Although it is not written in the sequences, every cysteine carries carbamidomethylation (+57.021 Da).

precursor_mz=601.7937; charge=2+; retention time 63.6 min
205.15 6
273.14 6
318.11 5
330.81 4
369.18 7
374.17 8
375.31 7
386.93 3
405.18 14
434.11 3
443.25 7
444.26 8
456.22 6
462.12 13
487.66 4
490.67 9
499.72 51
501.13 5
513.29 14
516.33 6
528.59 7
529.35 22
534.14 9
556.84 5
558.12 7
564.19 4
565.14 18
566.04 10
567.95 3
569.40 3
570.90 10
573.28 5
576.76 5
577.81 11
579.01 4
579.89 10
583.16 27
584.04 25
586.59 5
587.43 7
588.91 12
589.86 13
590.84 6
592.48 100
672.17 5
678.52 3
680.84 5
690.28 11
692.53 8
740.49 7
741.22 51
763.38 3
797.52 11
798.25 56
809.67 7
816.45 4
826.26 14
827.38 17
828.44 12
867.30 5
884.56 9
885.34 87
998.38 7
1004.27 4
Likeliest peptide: GFLSGPMGSGMR[Label:13C(6)]
Confidence: high, 99%
Could also be: none close
Theoretical neutral mass: 1201.5679 Da
Precursor mass error: +4.1 ppm
Matched intensity: 55%
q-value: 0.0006
Species: Mus musculus
Observed mass: 1201.573 Da
Order not shown by the fragments: P6-M7, G10-R12
Labelled peaks:
369.18	y3
456.22	y4
513.29	y5
741.22	y7
798.25	y8
885.34	y9
443.25	y9^2
998.38	y10
499.72	y10^2
573.28	y11^2
205.15	b2
318.11	b3
405.18	b4
462.12	b5
690.28	b7
867.30	y9-H2O
444.26	b5-H2O
672.17	b7-H2O
816.45	b9-H2O
1004.27	b11-H2O
592.48	parent-H2O^2

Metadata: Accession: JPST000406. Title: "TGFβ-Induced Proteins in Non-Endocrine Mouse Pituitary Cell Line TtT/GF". Taxon: Mus musculus. The study asks which proteins are induced by TGFβ in the mouse pituitary cell line TtT/GF, which has folliculostellate and pericyte-like properties. SILAC was used: vehicle-treated cells in light medium were mixed with heavy-labelled cells treated with TGFβ or with the TGFβ receptor I inhibitor SB431542, in three experiments, with fractionated samples measured twice. TtT/GF cells SILAC-labelled (light Arg/Lys vs 13C6 Arg/Lys); vehicle (light) mixed with TGFβ or SB431542 (heavy) samples; proteins fractionated into about 24 fractions; LC-MS/MS on LTQ Orbitrap. The sample: strain: TtT/GF; material: cultured cells; silac mix: vehicle (light) and SB431542 TGFβ receptor I inhibitor (heavy); fraction: fraction 24. Digestion: trypsin. Data were collected on LTQ Orbitrap. Fragment m/z values are accurate only to about 0.5.